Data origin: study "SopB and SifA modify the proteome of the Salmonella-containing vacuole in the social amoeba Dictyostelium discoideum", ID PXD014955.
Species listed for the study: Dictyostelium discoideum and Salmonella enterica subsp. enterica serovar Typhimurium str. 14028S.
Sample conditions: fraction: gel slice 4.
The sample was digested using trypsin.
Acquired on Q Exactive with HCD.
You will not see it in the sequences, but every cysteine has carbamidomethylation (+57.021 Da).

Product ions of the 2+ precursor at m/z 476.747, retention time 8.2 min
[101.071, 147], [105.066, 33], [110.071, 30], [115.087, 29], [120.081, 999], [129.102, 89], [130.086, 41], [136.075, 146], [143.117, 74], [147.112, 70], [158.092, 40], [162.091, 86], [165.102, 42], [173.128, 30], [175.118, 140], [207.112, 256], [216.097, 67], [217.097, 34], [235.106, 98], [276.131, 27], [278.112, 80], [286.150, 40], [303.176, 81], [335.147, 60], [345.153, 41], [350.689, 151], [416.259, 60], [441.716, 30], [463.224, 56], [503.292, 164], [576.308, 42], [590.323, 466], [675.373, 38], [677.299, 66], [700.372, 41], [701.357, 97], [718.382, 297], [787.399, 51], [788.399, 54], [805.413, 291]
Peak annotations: y1 +R at 175.118, y2 +Q at 303.176, y3 +L at 416.259, y4 +S at 503.292, y5 +S at 590.323, y6 +Q at 718.382, y7 +S at 805.413, b2 +FS at 235.106, y1-17 at 158.092, y2-17 at 286.150, y6-18 at 700.372, y6-17 at 701.357, y6-18^2 at 350.689, y7-18 at 787.399, b2-18 at 217.097, b3-18 at 345.153, a2 at 207.112, SQ internal at 216.097, immonium Q at 101.071, immonium F at 120.081
Proposed sequence: FSQSSLQR
Chance of being right: 99%
PTMs: none
Elemental formula: C40H65N13O14
Theoretical neutral mass: 951.4774 Da
Protein: AP-1 complex subunit gamma (ap1g1, Q8I8U2)
Residues: 540-547
Protein's organism: Dictyostelium discoideum
Observed mass: 951.479 Da